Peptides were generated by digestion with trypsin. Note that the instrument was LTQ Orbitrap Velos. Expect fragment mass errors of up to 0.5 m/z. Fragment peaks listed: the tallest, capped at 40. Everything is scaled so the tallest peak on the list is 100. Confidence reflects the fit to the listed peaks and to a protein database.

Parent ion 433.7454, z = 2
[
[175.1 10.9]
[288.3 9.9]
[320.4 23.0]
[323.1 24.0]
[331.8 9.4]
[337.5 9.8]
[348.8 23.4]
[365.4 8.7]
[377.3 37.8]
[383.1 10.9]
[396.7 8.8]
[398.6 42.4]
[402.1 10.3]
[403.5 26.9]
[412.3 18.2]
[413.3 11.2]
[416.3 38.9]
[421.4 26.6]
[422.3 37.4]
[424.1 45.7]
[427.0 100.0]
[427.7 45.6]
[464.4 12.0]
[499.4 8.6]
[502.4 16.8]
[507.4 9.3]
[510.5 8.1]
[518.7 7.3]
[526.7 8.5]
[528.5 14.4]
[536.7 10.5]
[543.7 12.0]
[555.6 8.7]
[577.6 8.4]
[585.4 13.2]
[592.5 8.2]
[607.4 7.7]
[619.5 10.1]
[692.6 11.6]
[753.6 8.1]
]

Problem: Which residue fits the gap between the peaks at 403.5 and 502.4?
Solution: Difference 98.9, in line with valine (V) (residue mass 99.1).

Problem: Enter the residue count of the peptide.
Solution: Its length is 8 residues.

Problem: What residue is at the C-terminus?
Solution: R = arginine.

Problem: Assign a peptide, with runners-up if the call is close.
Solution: IGGHVLDR
Probability correct: 0.99
Alternative assignments: none close

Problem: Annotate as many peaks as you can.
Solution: 175.1: y1, 320.4: y5^2+, 348.8: y6^2+, 365.4: b4, 377.3: y7^2+, 403.5: y3, 464.4: b5, 502.4: y4, 577.6: b6, 692.6: b7, 753.6: y7

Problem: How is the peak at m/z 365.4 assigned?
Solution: m/z: 365.4 | Ion: b4 | Description: the first 4 residues (IGGH), charge 1+

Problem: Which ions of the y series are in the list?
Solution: y1, y3, y4, y5, y6 and y7.

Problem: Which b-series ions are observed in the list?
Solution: b4, b5, b6 and b7.

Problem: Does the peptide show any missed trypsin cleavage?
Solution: It has none.